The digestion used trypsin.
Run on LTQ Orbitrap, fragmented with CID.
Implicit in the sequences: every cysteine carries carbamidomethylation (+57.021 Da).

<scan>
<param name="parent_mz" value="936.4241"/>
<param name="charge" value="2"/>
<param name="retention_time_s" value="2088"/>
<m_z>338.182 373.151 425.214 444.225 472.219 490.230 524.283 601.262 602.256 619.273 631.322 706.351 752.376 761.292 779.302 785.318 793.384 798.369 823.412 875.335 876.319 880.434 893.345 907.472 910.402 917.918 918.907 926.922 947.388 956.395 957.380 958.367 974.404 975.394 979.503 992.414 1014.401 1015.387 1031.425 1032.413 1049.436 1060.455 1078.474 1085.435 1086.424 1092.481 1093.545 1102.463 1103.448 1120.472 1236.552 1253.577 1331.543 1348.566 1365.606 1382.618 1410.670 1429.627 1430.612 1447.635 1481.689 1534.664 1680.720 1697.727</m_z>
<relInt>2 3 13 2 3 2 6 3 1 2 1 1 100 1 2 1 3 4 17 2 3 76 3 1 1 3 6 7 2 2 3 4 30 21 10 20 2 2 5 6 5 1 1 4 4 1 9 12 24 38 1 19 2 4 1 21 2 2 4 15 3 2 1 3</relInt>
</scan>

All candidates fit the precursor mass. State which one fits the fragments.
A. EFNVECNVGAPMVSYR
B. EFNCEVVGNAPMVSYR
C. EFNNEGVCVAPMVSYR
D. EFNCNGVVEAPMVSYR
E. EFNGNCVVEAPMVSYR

Result: A, EFNVECNVGAPMVSYR. Matches (b and y ions) = 23 for A, 15 for B, 13 for C, 13 for D and 13 for E.

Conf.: 99%
Ions assigned:
y2: 338.182
b3-H2O: 373.151
y3: 425.214
b4-H2O: 472.219
b4: 490.230
y4: 524.283
b5-H2O: 601.262
b5: 619.273
y6: 752.376
b6-H2O: 761.292
b6: 779.302
y14++: 798.369
y7: 823.412
b7-H2O: 875.335
b7-NH3: 876.319
y8: 880.434
b7: 893.345
b8-H2O: 974.404
b8-NH3: 975.394
y9: 979.503
b8: 992.414
b9-H2O: 1031.425
b9-NH3: 1032.413
b9: 1049.436
a10: 1092.481
y10: 1093.545
b10-H2O: 1102.463
b10-NH3: 1103.448
b10: 1120.472
y11-NH3: 1236.552
y11: 1253.577
b12-NH3: 1331.543
b12: 1348.566
y12: 1382.618
b13-H2O: 1429.627
b13-NH3: 1430.612
b13: 1447.635
y13: 1481.689
b14: 1534.664
b15: 1697.727